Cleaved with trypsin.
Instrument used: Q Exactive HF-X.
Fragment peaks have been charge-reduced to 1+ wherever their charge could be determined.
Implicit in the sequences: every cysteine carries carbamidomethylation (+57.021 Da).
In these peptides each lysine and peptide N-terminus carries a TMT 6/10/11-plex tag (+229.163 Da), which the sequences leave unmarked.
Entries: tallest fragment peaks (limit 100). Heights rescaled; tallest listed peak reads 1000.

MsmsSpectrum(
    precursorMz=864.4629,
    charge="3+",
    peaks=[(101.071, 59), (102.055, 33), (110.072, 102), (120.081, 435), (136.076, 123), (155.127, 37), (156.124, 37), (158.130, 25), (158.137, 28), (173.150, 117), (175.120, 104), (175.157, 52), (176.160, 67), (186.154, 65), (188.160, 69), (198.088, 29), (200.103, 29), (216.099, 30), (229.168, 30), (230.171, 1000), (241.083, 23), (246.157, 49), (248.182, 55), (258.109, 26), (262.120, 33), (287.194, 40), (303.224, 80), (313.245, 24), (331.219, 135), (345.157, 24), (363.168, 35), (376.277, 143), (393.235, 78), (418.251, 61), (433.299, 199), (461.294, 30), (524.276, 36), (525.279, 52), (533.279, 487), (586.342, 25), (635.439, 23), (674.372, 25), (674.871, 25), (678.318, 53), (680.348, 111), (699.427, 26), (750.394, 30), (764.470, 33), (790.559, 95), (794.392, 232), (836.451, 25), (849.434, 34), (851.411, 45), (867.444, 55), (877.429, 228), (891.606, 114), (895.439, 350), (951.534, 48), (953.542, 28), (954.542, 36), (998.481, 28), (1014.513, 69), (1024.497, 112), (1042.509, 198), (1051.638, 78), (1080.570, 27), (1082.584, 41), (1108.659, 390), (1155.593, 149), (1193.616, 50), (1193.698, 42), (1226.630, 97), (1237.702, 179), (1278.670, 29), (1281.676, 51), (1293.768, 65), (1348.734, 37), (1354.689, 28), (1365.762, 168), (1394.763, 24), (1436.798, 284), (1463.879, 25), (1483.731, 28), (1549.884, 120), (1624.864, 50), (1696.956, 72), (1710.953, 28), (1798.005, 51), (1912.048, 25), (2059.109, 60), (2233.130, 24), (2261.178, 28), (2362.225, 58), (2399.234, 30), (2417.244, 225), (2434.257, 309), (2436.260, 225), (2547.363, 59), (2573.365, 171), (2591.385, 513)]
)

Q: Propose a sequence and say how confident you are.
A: TSDFNTFLAQEGCTKGK
Match probability: 0.99

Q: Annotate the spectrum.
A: [(376.277, "y1"), (433.299, "y2"), (790.559, "y3"), (891.606, "y4"), (1051.638, "y5"), (1108.659, "y6"), (1237.702, "y7"), (1365.762, "y8"), (1436.798, "y9"), (1549.884, "y10"), (1696.956, "y11"), (1798.005, "y12"), (1912.048, "y13"), (2059.109, "y14"), (2261.178, "y16"), (331.219, "b1"), (418.251, "b2"), (533.279, "b3"), (680.348, "b4"), (794.392, "b5"), (895.439, "b6"), (1042.509, "b7"), (1155.593, "b8"), (1226.630, "b9"), (1354.689, "b10"), (1483.731, "b11"), (1348.734, "y8-NH3"), (674.871, "y8-NH3++"), (877.429, "b6-H2O"), (1024.497, "b7-H2O"), (303.224, "a1"), (867.444, "a6"), (1014.513, "a7"), (2591.385, "precursor"), (198.088, "internal NT-H2O"), (200.103, "internal AQ"), (216.099, "internal NT"), (258.109, "internal QE"), (262.120, "internal FN"), (345.157, "internal FNT-H2O"), (363.168, "internal FNT"), (101.071, "Imm-Q"), (102.055, "Imm-E"), (120.081, "Imm-F"), (230.171, "cleaved tag")]

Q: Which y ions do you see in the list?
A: y1, y2, y3, y4, y5, y6, y7, y8, y9, y10, y11, y12, y13, y14 and y16.